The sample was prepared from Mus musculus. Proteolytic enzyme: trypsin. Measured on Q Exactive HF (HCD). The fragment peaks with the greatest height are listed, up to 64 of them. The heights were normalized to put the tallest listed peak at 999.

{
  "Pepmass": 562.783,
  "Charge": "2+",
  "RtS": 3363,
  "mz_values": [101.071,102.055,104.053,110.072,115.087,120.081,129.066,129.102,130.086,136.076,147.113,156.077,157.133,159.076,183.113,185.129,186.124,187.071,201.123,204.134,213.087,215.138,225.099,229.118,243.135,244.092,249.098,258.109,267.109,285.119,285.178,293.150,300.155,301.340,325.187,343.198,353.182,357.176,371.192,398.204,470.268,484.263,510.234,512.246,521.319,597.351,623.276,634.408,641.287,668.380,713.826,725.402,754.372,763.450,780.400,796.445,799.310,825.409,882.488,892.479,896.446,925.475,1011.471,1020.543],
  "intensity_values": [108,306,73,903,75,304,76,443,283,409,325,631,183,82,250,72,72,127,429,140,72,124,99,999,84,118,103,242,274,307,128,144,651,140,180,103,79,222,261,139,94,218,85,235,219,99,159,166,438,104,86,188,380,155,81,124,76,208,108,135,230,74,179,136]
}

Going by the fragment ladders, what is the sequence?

The precursor, m/z 562.783 with charge state 2+, has neutral mass 1123.551 Da.

y series, read from the C-terminus, beginning at water plus a proton (19.018):
y1 156.077: +137.059 = H
y2 285.119: +129.042 = E
y3 398.204: +113.085 = L/I
y4 512.246: +114.042 = N
y5 641.287: +129.041 = E
y6 754.372: +113.085 = L/I
y7 825.409: +71.037 = A
y8 896.446: +71.037 = A
y9 1011.471: +115.025 = D
Gap from the last y ion to MH+: 113.09 = L/I

b series, N-terminal residue first, counted from a proton (1.007):
b2 229.118: +228.111 = a gap consistent with D + L/I, or E + V, or M + P
b3 300.155: +71.037 = A
b4 371.192: +71.037 = A

The matching sequence is LDAAIENIEH, which has a calculated mass of 1123.551 Da. The ladders do not distinguish L from I.

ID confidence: very strong, 99%
Peak annotations:
156.077,y1
285.119,y2
398.204,y3
512.246,y4
641.287,y5
754.372,y6
825.409,y7
896.446,y8
1011.471,y9
229.118,b2
300.155,b3
371.192,b4
267.109,y2-H2O
623.276,y5-H2O
353.182,b4-H2O
201.123,a2
343.198,a4
157.133,int(AI-CO)
159.076,int(DA-CO)
185.129,int(AI)
187.071,int(DA)
215.138,int(IE-CO)
243.135,int(IE)
244.092,int(EN)
258.109,int(DAA)
357.176,int(IEN)
102.055,imm(E)
110.072,imm(H)